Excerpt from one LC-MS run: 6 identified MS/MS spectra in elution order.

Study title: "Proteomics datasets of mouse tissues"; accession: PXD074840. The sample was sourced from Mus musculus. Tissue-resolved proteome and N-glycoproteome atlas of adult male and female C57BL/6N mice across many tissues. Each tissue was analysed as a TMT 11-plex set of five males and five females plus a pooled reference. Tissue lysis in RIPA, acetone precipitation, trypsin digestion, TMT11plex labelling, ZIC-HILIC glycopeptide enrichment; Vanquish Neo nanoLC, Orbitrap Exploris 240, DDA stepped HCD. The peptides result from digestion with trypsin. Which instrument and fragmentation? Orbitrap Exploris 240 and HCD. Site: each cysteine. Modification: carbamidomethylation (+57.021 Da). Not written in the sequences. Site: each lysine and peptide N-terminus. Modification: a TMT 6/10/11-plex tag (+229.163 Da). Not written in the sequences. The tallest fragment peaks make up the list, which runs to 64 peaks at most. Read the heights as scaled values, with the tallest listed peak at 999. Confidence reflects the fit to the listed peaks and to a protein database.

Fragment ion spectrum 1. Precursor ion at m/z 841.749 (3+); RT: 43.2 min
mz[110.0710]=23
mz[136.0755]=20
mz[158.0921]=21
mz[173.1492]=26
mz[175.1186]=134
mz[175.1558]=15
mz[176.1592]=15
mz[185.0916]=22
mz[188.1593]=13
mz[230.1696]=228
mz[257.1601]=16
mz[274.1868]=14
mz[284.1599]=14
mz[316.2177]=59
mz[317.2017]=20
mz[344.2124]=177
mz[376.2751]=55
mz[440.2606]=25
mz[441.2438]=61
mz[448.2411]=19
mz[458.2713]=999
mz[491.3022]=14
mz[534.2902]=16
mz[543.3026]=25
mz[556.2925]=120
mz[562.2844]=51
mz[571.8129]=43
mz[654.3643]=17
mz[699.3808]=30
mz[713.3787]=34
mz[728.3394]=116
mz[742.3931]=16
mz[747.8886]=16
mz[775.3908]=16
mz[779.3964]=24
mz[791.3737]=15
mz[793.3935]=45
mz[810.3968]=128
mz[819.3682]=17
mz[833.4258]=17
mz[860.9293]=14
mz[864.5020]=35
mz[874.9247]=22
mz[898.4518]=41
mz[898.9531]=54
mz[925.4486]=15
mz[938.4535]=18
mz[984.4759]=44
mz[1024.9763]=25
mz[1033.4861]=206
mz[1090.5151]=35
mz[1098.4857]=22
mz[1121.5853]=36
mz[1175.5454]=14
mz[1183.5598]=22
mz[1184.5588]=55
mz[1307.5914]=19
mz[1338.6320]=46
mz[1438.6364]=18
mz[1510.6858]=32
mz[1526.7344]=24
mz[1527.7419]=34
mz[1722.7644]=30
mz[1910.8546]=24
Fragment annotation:
Y immonium: 136.08
y1-NH3+: 158.09
y1+: 175.12
internal PS: 185.09
intact tag: 230.17
y2-NH3+: 257.16
y2+: 274.19
internal PSV: 284.16
a1+: 316.22
b1+: 344.21
y4-H2O+: 440.26
y4-NH3+: 441.24
y4+: 458.27
b6++: 543.30
b3+: 556.29
b7++: 571.81
b9++: 713.38
b5+: 728.34
internal PDGDK: 742.39
y7+: 775.39
b10++: 793.39
b11++: 874.92
y13++: 898.45
y13++ 13C: 898.95
b12++: 925.45
y8+: 938.45
y15++: 984.48
b14-NH3++: 1024.98
b14++: 1033.49
y17++: 1090.52
y9+: 1098.49
y12+: 1438.64
What it could be:
#1 NPDGDKGPWCYTTDPSVR: 99%
PTMs: only the fixed ones | Calculated monoisotopic mass: 2522.2266 Da

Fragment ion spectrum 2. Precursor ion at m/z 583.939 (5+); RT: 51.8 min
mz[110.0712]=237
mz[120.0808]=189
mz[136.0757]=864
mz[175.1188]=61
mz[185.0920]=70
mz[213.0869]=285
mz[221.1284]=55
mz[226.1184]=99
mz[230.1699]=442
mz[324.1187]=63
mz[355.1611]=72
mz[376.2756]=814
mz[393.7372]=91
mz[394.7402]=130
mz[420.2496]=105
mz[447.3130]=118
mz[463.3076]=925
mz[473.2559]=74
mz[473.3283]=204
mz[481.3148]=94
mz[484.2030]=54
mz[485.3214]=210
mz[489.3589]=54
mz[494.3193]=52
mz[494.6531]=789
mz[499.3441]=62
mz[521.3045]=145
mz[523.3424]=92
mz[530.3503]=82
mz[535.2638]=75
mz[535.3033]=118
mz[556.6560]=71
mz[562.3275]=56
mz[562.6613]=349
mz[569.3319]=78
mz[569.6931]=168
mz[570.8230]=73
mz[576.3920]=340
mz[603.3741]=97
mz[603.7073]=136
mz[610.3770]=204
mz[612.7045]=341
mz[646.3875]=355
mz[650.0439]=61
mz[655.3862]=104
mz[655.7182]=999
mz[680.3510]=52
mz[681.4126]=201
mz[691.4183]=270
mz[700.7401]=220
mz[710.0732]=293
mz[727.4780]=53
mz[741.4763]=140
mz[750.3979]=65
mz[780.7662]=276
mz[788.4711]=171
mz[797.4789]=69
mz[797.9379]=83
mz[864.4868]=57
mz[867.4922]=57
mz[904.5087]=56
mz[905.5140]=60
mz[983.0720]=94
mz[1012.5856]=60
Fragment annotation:
F immonium: 120.08
Y immonium: 136.08
internal PD-CO: 185.09
internal PD: 213.09
internal PQ: 226.12
intact tag: 230.17
internal PQE: 355.16
y1+: 376.28
y5++: 394.74
y2+: 463.31
b4++: 481.31
internal PQEE: 484.20
b6+++: 494.65
b8+++: 569.69
y3+: 576.39
b9+++: 612.70
b10+++: 655.72
y4+: 691.42
b11+++: 710.07
b6++: 741.48
b13+++: 780.77
y5+: 788.47
b10++: 983.07
What it could be:
#1 FKLNYKPQEEYPDLSK: 99%
PTMs: only the fixed ones | Calculated monoisotopic mass: 2914.6616 Da

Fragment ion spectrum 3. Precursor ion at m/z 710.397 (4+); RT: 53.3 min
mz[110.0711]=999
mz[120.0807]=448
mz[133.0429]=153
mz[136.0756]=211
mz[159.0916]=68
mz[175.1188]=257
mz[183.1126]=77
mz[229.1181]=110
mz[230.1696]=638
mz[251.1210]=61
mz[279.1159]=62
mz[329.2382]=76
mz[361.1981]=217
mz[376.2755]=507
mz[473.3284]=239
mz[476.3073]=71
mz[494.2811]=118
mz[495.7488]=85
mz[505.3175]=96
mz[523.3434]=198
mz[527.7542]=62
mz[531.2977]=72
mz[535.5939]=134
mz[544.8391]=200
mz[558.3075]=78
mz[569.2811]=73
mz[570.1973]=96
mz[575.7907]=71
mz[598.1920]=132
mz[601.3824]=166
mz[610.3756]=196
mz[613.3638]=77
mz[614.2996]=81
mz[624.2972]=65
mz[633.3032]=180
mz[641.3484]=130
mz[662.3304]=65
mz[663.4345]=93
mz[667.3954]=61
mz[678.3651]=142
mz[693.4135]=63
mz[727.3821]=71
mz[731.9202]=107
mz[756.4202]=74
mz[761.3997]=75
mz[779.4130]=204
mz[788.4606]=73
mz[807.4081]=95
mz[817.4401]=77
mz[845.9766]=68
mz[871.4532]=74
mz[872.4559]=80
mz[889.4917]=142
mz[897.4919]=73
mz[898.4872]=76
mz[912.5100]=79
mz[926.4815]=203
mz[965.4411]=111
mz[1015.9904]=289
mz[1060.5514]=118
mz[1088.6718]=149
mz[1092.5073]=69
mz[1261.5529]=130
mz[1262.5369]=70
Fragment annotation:
H immonium: 110.07
W immonium: 159.09
y1+: 175.12
intact tag: 230.17
y5+: 614.30
y6+: 727.38
b5+: 817.44
y8+: 897.49
y8+ 13C: 898.49
b6-H2O+: 912.51
What it could be:
#1 IWNSSLQSNKEPVGILTSNHR: 90%
PTMs: only the fixed ones | Calculated monoisotopic mass: 2837.5554 Da

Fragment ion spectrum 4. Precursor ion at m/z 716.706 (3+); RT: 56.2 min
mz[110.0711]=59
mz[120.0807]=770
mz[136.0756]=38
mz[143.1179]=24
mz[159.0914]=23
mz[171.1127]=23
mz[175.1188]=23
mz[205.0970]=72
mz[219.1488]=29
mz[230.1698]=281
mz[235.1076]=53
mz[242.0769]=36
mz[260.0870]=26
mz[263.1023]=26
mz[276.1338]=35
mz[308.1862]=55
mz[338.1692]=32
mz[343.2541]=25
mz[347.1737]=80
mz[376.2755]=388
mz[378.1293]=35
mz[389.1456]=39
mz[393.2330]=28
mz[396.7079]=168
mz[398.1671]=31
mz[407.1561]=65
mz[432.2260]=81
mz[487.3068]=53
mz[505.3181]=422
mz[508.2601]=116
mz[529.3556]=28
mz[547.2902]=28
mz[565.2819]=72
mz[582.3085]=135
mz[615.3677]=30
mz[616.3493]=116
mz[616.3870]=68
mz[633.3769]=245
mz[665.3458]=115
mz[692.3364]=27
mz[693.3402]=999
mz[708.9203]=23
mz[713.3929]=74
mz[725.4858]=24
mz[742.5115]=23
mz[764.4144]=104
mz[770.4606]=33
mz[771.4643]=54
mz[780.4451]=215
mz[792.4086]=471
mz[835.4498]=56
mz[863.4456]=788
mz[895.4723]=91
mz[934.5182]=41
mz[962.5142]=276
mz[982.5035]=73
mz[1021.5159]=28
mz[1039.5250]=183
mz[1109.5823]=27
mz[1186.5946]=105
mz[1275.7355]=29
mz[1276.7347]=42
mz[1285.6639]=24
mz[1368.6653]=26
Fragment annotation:
F immonium: 120.08
Y immonium: 136.08
internal VA-CO: 143.12
internal VA: 171.11
internal FG: 205.10
intact tag: 230.17
internal DF-CO: 235.11
internal GSD-H2O: 242.08
internal GSD: 260.09
internal DF: 263.10
internal FQ: 276.13
y3-H2O++: 308.19
y1+: 376.28
b1+: 393.23
internal FGSD: 407.16
y2-H2O+: 487.31
y2+: 505.32
b2+: 508.26
b3+: 565.28
y3-H2O+: 615.37
y3-NH3+: 616.35
y3+: 633.38
a4+: 665.35
b4+: 693.34
a5+: 764.41
y4+: 780.45
b5+: 792.41
a6+: 835.45
b6+: 863.45
y5+: 895.47
a7+: 934.52
b7+: 962.51
y6+: 982.50
y7-H2O+: 1021.52
y7+: 1039.53
b8+: 1109.58
y8+: 1186.59
y9+: 1285.66
b11+: 1368.67
What it could be:
#1 YDGQVAVFGSDFQEK: 99%
PTMs: only the fixed ones | Calculated monoisotopic mass: 2147.0941 Da

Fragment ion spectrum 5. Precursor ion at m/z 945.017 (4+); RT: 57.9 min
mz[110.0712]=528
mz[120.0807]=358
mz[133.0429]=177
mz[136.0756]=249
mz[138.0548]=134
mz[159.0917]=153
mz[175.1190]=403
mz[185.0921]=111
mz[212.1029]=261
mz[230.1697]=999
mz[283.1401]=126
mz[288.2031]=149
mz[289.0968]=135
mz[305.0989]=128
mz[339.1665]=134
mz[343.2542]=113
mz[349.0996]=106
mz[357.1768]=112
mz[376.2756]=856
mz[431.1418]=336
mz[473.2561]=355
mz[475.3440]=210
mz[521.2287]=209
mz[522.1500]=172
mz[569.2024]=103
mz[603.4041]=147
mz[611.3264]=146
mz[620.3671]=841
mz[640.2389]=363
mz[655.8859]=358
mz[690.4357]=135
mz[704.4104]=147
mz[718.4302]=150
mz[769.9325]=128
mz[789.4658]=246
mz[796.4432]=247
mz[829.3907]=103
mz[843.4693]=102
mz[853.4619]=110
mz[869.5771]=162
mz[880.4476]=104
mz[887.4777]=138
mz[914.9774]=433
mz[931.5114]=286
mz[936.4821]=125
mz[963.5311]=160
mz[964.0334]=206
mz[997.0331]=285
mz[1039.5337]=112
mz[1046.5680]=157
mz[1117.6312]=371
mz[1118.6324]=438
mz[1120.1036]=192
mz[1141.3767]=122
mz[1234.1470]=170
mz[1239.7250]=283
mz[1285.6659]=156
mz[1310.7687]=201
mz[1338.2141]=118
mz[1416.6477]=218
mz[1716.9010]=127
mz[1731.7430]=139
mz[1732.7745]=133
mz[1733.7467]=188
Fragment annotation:
H immonium: 110.07
F immonium: 120.08
Y immonium: 136.08
intact tag: 230.17
y1+: 376.28
b10++: 620.37
b11++: 655.89
y4+: 690.44
b12++: 704.41
b13++: 769.93
y9++: 796.44
b14++: 843.47
y10++: 853.46
b6+: 869.58
y12++: 931.51
y13++: 997.03
y14++: 1046.57
y15++: 1120.10
y17++: 1234.15
b10+: 1239.73
b11+: 1310.77
What it could be:
#1 RVIISAPSADAPMFVMGVNHEKYDNSLK: 90%
PTMs: only the fixed ones | Calculated monoisotopic mass: 3776.0362 Da

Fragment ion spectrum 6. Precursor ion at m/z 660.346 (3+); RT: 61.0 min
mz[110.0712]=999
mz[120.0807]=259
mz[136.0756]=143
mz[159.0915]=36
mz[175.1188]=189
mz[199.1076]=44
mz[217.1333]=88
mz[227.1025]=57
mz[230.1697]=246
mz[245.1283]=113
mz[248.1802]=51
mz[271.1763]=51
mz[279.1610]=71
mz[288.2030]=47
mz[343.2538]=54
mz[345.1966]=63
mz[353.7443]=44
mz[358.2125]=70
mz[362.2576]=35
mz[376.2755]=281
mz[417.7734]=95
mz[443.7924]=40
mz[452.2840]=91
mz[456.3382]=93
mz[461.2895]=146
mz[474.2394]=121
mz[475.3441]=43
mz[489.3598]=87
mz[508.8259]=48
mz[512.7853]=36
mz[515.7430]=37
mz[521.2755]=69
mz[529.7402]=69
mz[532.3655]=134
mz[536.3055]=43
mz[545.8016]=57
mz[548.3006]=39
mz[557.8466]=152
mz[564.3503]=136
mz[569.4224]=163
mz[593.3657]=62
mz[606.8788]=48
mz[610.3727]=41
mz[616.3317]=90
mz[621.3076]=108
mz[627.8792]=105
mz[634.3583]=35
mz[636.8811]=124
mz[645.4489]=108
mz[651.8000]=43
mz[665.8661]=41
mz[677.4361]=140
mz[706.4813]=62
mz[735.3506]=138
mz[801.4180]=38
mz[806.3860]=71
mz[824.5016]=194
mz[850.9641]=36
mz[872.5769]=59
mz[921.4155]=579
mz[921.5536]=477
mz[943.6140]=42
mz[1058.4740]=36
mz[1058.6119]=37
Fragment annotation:
H immonium: 110.07
F immonium: 120.08
Y immonium: 136.08
y1+: 175.12
internal PF-CO: 217.13
intact tag: 230.17
internal PF: 245.13
y2-NH3+: 271.18
y2+: 288.20
b1+: 345.20
internal PFI: 358.21
b2+: 474.24
internal PFIY: 521.28
b7++: 529.74
y4+: 564.35
b3+: 621.31
internal PFIYI: 634.36
b9++: 651.80
y5+: 677.44
b4+: 735.35
b5+: 806.39
y6+: 824.50
b6+: 921.42
y7+: 921.55
b7+: 1058.47
y8+: 1058.61
What it could be:
#1 DEFNADHPFIYIIR: 99%
PTMs: only the fixed ones | Calculated monoisotopic mass: 1978.0152 Da
Likely interfering peptide: LLIHQSLAGGIIGVK (3+, m/z 659.76): y1+ 376.28, b2+ 456.34, y2+ 475.34, y3+ 532.37, b3+ 569.42, y4+ 645.45, b4+ 706.48, y7+ 872.58, y8+ 943.61